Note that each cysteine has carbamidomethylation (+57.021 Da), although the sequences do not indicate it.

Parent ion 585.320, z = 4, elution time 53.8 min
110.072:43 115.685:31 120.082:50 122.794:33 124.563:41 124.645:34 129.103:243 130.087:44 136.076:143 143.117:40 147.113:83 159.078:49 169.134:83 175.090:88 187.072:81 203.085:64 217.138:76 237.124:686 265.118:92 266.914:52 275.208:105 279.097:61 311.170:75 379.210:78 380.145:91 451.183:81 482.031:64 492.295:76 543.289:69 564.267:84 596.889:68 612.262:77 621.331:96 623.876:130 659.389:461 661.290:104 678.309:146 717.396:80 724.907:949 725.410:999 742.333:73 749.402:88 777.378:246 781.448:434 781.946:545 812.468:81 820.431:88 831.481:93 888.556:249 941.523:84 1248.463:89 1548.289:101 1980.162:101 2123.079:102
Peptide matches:
- TYDALNVLMAMNIISREKKK (confidence 0.90)
Backbone bonds with an ion: 11 of 19; Species: Homo sapiens; Precursor neutral mass: 2337.251 Da
Labelled peaks:
110.072 43 unknown
115.685 31 unknown
120.082 50 unknown
122.794 33 unknown
124.563 41 unknown
124.645 34 unknown
129.103 243 y1-H2O
130.087 44 y1-NH3
136.076 143 Imm-Y
143.117 40 unknown
147.113 83 y1
159.078 49 internal DA-CO
169.134 83 unknown
175.090 88 internal MA-CO
187.072 81 internal DA
203.085 64 internal MA
217.138 76 unknown
237.124 686 a2
265.118 92 b2
266.914 52 unknown
275.208 105 y2
279.097 61 internal YD
311.170 75 unknown
379.210 78 unknown
380.145 91 b3
451.183 81 b4
482.031 64 unknown
492.295 76 unknown
543.289 69 unknown
564.267 84 b5
596.889 68 unknown
612.262 77 unknown
621.331 96 unknown
623.876 130 unknown
659.389 461 y11^2+
661.290 104 unknown
678.309 146 b6
717.396 80 unknown
724.907 949 y12^2+
725.410 999 y12^2+ M+1
742.333 73 unknown
749.402 88 unknown
777.378 246 b7
781.448 434 y13^2+
781.946 545 y13^2+ M+1
812.468 81 unknown
820.431 88 unknown
831.481 93 unknown
888.556 249 y7
941.523 84 unknown
1248.463 89 unknown
1548.289 101 unknown
1980.162 101 unknown
2123.079 102 unknown

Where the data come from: Derived from Homo sapiens. enzyme=trypsin. Frag. method: HCD.